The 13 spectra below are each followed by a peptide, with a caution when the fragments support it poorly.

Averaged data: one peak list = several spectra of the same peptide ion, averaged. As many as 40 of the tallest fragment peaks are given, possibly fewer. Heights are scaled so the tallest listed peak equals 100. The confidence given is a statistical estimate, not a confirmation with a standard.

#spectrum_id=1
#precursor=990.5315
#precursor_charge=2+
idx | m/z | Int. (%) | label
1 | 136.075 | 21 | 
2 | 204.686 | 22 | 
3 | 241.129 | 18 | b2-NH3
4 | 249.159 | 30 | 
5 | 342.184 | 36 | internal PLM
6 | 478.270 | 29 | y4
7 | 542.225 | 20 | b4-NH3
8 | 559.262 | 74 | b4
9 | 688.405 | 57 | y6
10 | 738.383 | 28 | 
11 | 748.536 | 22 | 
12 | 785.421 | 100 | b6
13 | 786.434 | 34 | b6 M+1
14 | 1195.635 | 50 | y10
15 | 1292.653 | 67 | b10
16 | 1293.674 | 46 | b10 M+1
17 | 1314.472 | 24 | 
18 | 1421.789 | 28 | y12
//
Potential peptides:
1. RTWDLIPLC(cam)HPLMLSK: 0.90
Protein: Cyclic pyranopterin monophosphate synthase (moaC, P0A738)

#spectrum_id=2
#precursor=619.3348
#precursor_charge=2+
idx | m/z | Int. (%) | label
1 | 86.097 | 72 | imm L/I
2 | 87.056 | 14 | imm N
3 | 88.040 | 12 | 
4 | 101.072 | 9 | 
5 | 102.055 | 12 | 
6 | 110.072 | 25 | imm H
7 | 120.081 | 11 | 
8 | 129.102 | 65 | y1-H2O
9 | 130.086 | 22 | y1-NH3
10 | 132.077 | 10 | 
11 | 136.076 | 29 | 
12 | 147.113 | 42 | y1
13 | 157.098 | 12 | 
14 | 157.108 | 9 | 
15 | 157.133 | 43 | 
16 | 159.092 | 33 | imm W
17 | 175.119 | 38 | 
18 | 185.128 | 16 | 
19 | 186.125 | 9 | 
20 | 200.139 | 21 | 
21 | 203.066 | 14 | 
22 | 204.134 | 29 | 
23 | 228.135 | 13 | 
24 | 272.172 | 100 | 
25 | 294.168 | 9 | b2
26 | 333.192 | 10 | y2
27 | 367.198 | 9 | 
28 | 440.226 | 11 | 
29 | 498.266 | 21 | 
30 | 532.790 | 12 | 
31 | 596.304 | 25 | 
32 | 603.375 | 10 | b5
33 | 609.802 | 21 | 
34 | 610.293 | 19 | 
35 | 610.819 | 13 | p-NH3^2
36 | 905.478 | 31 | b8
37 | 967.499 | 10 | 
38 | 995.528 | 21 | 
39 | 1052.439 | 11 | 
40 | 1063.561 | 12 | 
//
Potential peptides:
1. RHPLVMGNWK: 0.90
Protein: Triosephosphate isomerase (tpiA, P0A858)

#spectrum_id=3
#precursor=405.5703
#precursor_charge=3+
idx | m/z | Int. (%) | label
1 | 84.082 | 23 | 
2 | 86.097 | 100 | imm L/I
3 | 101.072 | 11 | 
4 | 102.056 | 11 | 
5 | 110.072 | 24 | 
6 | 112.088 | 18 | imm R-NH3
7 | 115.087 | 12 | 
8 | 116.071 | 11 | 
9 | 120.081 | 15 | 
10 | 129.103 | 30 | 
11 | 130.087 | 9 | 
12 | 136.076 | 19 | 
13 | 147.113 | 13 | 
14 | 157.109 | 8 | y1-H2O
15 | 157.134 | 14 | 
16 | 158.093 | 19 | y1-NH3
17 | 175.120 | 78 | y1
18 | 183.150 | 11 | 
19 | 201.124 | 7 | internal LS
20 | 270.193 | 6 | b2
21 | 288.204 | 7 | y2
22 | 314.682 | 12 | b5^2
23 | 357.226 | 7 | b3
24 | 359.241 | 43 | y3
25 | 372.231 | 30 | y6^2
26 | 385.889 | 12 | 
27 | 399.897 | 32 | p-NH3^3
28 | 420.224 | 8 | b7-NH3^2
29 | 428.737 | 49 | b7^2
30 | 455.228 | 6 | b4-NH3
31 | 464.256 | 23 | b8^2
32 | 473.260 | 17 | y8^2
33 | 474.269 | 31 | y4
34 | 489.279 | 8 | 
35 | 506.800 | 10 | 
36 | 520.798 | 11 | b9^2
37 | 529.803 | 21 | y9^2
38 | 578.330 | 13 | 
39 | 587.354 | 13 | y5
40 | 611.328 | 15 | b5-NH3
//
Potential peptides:
1. RLSDRLDAIR: 0.99
Protein: Uncharacterized protein YibL (yibL, P0ADK8)

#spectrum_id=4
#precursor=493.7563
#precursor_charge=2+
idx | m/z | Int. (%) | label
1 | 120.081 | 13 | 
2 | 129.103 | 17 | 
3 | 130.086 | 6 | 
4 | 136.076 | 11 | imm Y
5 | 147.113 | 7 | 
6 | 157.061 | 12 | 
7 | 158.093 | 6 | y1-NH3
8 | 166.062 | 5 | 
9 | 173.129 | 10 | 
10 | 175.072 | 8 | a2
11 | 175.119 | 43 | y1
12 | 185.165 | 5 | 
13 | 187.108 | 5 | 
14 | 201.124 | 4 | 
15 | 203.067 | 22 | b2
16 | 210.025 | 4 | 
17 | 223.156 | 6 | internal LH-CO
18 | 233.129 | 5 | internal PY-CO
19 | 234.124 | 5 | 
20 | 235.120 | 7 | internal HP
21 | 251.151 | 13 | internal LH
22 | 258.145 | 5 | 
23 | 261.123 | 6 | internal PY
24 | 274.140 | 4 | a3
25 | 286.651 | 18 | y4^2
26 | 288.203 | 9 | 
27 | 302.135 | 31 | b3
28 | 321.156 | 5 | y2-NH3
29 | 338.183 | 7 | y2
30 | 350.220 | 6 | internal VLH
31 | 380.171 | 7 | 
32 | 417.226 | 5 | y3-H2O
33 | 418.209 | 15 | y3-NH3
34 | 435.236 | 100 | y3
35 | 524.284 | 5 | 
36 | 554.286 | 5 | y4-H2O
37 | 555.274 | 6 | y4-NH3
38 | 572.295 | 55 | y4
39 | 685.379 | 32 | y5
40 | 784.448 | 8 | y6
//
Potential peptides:
1. SDVLHPYR: 0.99

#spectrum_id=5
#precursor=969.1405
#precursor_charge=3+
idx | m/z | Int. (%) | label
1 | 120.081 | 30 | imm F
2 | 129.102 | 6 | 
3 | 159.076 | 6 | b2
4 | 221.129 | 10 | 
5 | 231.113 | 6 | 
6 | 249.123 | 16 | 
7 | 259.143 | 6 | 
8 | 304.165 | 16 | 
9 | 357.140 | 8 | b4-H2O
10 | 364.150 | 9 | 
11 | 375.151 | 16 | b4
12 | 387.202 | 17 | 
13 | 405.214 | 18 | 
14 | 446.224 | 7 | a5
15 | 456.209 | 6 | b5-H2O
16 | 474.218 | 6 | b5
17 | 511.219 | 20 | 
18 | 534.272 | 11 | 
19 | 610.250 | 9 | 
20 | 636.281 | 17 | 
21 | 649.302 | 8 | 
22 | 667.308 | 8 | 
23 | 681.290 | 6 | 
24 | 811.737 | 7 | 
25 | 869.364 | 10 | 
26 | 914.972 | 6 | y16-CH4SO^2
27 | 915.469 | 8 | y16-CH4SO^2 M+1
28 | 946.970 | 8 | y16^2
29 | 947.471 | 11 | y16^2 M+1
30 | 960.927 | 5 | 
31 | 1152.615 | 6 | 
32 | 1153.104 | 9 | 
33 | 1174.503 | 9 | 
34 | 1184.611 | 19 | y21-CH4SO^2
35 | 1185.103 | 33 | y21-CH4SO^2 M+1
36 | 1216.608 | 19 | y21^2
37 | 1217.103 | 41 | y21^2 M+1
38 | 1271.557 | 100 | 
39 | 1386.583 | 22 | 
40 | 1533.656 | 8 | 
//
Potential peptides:
1. SATDVPAEELPDSEM(ox)FLLGRPM(ox)LQAR: 0.60
2. other: 0.40

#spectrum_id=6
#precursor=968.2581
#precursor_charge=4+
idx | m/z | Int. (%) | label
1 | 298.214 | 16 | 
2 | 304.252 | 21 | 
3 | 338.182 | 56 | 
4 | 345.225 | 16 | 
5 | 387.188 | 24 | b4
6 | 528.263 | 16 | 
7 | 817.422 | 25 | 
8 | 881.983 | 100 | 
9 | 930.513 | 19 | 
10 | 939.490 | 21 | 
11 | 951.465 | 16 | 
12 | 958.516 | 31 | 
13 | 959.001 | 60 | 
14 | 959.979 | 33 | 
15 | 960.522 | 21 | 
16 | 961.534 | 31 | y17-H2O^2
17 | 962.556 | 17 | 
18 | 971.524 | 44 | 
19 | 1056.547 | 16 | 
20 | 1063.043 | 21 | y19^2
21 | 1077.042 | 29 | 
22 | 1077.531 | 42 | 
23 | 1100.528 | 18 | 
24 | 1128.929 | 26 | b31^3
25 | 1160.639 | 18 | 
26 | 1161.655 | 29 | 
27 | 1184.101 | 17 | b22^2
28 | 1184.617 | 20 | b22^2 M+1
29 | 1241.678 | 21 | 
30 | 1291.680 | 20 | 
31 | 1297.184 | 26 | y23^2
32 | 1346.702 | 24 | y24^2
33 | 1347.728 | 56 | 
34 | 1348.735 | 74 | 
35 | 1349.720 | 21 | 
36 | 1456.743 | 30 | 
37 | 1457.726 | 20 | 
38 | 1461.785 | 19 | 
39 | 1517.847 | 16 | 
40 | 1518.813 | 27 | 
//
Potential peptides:
1. SIDAVVDVTN(deam)YVLLELGQPMHAFDKDRIEGGIVVR: 0.60
2. other: 0.40

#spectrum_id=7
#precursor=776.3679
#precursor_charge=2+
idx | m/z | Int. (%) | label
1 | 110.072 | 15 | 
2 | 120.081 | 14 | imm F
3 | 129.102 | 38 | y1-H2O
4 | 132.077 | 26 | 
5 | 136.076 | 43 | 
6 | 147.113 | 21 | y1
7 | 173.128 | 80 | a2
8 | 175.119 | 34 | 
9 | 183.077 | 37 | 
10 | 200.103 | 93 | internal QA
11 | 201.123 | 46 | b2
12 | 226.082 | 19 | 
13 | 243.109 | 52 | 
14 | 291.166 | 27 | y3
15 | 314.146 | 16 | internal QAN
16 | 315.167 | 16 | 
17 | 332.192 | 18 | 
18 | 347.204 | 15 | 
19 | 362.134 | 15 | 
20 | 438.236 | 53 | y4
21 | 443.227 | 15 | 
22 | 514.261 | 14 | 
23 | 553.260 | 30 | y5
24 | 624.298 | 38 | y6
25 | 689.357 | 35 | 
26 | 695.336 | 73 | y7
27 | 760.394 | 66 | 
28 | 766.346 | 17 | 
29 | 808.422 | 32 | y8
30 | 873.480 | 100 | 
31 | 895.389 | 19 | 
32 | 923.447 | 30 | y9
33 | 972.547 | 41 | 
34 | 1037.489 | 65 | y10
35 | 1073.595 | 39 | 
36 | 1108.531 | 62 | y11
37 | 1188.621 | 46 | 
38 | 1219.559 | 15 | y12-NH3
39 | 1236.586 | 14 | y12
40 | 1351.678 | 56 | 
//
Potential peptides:
1. SLN(deam)QANDIAADFGSK: 0.95
Protein: Biopolymer transport protein ExbB (exbB, P0ABU7)

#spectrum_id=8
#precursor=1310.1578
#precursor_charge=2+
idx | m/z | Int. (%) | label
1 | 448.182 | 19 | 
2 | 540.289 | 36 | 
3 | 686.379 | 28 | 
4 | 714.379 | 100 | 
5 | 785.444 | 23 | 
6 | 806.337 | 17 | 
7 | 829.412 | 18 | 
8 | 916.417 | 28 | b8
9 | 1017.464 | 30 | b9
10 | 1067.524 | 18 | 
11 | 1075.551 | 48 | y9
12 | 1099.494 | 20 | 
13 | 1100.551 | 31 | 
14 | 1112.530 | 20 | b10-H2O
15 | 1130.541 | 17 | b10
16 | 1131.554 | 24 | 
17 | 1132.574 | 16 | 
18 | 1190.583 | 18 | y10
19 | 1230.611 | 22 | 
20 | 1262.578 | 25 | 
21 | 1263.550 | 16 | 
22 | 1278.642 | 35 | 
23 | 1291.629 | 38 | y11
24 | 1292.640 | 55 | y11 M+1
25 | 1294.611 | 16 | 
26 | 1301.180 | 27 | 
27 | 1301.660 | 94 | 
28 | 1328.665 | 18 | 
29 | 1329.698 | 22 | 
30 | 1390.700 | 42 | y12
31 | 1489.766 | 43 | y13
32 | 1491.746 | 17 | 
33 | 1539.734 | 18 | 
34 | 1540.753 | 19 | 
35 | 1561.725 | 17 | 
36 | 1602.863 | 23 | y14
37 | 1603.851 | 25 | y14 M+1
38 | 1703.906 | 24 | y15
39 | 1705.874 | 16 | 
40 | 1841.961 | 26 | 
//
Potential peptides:
1. SLSAQYEHTIVVTDNGC(cam)EILTLR: 0.90
Protein: Methionine aminopeptidase (map, P0AE18)

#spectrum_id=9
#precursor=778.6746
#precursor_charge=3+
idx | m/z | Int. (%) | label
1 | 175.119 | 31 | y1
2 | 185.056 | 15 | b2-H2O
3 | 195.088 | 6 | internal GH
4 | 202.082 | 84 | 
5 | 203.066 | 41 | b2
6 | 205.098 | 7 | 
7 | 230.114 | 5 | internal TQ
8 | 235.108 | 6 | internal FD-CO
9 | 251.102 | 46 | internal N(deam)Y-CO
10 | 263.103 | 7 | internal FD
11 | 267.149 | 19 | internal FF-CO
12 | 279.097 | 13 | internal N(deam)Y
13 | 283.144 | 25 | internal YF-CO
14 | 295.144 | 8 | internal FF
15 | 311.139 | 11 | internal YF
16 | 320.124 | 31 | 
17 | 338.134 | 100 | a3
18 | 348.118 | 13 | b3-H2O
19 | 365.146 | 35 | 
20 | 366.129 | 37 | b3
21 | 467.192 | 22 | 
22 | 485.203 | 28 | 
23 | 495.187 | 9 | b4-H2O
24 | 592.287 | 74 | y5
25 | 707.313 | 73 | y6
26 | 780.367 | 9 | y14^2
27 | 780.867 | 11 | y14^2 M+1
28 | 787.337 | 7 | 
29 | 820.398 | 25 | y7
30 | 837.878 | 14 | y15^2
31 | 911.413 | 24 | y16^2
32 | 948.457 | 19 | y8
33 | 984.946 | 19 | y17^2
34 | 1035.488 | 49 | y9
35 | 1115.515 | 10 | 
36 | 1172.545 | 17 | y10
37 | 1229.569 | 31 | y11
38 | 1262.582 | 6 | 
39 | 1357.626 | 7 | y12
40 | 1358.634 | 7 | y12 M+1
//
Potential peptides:
1. SN(deam)YFFDTTQGHSQIN(deam)GC(cam)TVR: 0.99
Protein: Tryptophanase (tnaA, P0A853)

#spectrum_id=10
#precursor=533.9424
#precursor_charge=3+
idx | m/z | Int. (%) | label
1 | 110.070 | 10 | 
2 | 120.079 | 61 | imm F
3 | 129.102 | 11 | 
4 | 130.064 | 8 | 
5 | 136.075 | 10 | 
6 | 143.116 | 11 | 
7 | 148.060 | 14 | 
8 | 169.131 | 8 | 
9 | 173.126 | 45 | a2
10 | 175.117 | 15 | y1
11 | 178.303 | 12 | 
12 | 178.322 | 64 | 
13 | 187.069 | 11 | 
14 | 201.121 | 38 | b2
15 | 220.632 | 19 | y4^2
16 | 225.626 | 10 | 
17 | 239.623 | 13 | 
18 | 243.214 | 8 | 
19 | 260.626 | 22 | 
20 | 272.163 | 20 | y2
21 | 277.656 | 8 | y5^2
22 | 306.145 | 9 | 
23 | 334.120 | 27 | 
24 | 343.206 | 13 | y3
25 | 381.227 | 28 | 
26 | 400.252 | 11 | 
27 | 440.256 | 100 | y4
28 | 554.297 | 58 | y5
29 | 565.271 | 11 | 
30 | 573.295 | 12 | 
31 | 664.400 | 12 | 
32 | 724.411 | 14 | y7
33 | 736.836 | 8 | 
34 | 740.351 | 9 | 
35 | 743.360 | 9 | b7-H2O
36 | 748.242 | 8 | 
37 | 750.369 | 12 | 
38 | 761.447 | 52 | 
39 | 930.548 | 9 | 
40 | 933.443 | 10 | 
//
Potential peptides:
1. SLGQFN(deam)LDGINPAPR: 0.99
Protein: Chaperone protein DnaK (dnaK, P0A6Y8)

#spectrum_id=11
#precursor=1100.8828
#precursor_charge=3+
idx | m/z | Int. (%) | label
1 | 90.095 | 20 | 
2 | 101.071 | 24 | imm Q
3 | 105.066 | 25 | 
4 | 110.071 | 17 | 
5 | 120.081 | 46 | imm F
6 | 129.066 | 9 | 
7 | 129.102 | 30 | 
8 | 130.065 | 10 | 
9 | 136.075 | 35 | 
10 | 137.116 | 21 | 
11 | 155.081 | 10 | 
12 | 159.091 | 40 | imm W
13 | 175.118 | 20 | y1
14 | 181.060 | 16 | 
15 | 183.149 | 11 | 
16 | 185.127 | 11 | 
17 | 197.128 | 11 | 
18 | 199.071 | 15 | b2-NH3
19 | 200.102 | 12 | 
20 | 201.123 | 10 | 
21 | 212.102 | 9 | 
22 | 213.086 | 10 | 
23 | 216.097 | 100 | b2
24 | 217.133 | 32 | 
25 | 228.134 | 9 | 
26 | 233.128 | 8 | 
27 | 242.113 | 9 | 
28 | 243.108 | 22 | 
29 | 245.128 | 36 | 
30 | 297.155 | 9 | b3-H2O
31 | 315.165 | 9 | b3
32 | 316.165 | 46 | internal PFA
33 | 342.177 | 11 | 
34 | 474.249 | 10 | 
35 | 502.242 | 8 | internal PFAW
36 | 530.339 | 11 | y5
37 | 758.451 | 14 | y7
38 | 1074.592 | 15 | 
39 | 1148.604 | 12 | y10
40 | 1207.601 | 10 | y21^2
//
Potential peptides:
1. SQVPFAWAPGWNSPQAWNKFQDEVGGKLR: 0.90
Protein: NADH-quinone oxidoreductase subunit G (nuoG, P33602)

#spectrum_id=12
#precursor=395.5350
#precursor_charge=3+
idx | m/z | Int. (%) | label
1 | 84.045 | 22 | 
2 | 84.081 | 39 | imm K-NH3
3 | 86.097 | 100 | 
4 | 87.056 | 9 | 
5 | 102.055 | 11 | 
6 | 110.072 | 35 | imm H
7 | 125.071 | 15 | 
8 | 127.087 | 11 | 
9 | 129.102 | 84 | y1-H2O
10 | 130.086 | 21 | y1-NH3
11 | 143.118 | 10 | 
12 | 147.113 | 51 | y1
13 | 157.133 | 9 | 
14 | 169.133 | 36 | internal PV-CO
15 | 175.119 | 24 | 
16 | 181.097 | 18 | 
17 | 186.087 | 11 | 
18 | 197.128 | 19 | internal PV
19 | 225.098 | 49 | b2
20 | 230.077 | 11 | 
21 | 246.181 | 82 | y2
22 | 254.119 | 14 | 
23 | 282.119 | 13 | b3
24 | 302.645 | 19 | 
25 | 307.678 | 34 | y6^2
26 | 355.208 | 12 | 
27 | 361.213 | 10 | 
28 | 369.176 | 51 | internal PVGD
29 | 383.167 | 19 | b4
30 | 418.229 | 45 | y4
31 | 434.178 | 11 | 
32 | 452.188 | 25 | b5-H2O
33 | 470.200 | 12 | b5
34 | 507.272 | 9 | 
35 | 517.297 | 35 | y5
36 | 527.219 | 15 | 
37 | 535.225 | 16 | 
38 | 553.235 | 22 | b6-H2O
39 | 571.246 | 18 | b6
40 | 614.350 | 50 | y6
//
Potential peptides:
1. SHGTSTPVGDVK: 0.99
Protein: 3-oxoacyl-[acyl-carrier-protein] synthase 1 (fabB, P0A953)

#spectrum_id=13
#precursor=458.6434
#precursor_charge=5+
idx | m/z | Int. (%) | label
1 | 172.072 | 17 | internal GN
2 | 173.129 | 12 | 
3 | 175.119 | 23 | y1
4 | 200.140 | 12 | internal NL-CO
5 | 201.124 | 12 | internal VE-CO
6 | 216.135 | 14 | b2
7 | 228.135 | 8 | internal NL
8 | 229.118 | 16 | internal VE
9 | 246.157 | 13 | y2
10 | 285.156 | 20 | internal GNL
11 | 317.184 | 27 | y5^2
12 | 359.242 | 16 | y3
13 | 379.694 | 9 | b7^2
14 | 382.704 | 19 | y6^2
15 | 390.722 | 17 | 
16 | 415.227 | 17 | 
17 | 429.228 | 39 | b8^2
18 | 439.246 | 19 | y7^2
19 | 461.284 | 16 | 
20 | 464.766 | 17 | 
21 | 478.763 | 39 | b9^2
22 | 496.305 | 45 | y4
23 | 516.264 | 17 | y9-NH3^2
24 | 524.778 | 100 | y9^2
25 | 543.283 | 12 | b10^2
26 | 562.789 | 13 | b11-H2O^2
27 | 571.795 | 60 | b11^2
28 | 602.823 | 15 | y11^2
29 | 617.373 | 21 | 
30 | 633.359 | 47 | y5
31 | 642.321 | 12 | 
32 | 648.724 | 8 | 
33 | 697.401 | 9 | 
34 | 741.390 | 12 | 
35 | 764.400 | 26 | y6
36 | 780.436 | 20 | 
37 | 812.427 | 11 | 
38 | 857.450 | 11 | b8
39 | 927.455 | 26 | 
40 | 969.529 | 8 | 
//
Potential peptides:
1. SKDN(deam)GRVVVEGVGNLMHHIAR: 0.99
Protein: GTP pyrophosphokinase (relA, P0AG20)

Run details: The analysed material came from Escherichia coli. Acquired with HCD fragmentation.